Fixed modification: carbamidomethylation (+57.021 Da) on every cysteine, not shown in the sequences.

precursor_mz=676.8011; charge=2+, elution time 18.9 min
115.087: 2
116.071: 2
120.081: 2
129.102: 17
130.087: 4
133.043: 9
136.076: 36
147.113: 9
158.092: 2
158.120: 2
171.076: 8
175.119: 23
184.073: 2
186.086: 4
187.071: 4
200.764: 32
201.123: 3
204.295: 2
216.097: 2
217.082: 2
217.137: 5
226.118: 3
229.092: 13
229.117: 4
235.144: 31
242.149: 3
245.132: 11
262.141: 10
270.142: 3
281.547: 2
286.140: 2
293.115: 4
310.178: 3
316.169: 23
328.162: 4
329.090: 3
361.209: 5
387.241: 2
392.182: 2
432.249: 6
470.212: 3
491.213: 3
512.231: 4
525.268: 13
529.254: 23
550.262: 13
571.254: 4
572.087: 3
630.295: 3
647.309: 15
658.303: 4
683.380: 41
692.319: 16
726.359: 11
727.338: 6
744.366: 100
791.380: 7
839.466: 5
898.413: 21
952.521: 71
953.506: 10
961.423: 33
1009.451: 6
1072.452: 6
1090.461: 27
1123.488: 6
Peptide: VYEGCPPPYDR
Estimated confidence: near certain
Runners-up: nothing close
Mods: only the fixed ones
Molecular formula: C60H85N15O19S
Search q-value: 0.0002
Neutral mass: 1351.588 Da
Residues the ladder does not order: V1-Y2, G4-C5, P8-D10
Marked peaks:
m/z 744.366: y6
m/z 136.076: immonium Y
m/z 961.423: y8
m/z 235.144: a2
m/z 1090.461: y9
m/z 175.119: y1
m/z 647.309: y5
m/z 550.262: y4
m/z 726.359: y6-18
m/z 245.132: b2-18
m/z 133.043: immonium C(cam)
m/z 1072.452: y9-18
m/z 727.338: y6-17
m/z 293.115: int YE
m/z 187.071: int EG
m/z 630.295: y5-17
m/z 392.182: b3
m/z 158.092: y1-17

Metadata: The sample analysed here came from Apis mellifera. The protein sample was treated with trypsin for digestion. The peptides were measured on Q Exactive.